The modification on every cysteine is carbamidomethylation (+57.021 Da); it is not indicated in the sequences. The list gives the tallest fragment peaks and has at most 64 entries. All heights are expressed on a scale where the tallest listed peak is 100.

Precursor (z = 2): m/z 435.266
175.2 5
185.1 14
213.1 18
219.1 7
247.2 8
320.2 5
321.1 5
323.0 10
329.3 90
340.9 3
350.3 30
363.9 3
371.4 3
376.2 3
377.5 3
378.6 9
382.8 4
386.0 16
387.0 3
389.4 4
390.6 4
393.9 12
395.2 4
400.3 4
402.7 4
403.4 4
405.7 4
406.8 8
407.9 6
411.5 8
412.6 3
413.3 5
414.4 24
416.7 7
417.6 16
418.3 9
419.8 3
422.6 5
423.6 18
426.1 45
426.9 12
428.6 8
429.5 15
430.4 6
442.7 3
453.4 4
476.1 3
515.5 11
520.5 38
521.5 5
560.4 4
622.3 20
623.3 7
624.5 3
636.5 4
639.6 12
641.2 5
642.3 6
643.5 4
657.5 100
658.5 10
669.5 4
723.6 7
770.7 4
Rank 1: VLHPIYK
Assignment confidence: 0.99
Mods: none
Molecular formula: C43H68N10O9
Calculated monoisotopic mass: 868.5171 Da
Explained intensity: 56%
Bond coverage: 6 of 6
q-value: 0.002
Neutral mass: 868.517 Da
Peptide ends: one end was not made by the enzyme
What each peak is: {"657.5": "y5", "329.3": "y5++", "426.1": "precursor-H2O++", "520.5": "y4", "350.3": "b3", "213.1": "b2", "423.6": "y3", "386.0": "y6++", "429.5": "b4-H2O", "658.5": "y5 M+1", "723.6": "b6", "430.4": "b4-H2O M+1", "521.5": "y4 M+1", "560.4": "b5", "770.7": "y6"}

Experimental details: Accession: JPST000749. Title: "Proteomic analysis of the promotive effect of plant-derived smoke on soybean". Sample details: organism: Glycine max (soybean). Digestion protease: trypsin. Spectra were acquired on LTQ Orbitrap. Fragment masses are of low resolution, good to about 0.5 m/z.